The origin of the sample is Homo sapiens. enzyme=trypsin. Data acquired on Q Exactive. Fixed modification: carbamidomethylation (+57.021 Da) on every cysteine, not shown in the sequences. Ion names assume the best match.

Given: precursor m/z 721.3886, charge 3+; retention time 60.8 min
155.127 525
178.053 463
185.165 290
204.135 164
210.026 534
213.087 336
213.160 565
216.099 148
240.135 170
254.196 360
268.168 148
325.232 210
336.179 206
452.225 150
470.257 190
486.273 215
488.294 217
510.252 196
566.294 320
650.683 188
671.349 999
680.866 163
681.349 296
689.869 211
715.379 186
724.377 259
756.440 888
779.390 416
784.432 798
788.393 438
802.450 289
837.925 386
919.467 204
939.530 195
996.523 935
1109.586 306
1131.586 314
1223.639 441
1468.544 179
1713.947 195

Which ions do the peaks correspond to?
155.127 y1 +K[+8.0142] | 254.196 y2 +V | 325.232 y3 +A | 488.294 y4 +Y | 802.450 y7 +SQV | 939.530 y8 +H | 470.257 y8 2+ | 689.869 y12 2+ | 486.273 b4 | 671.349 b6 +QG | 336.179 b6 2+ | 784.432 b7 +L | 996.523 b9 +PD | 1109.586 b10 +L | 1223.639 b11 +N | 680.866 b12 2+ +H | 724.377 b13 2+ +S | 788.393 b14 2+ +Q | 837.925 b15 2+ +V | 919.467 b16 2+ +Y | 681.349 y12-NH3 2+ | 779.390 b14-H2O 2+ | 756.440 a7 | 715.379 p-H2O 3+ | 213.087 int. PD | 216.099 int. SQ | 452.225 int. LNHS

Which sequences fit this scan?
  R[+10.0083]FTAQGLPDLNHSQVYAVK[+8.0142] (confidence 99%)

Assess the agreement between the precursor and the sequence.
m/z calculated: 721.3872. Resulting error: +1.9 ppm.

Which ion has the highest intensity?
At m/z 671.349 the ion is b6, which denotes the first 6 residues (RFTAQG), charge 1+.

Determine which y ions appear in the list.
y1, y2, y3, y4, y7, y8 and y12.

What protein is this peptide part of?
Regulator of nonsense transcripts 1 (UPF1, Q92900), residues 473 to 491.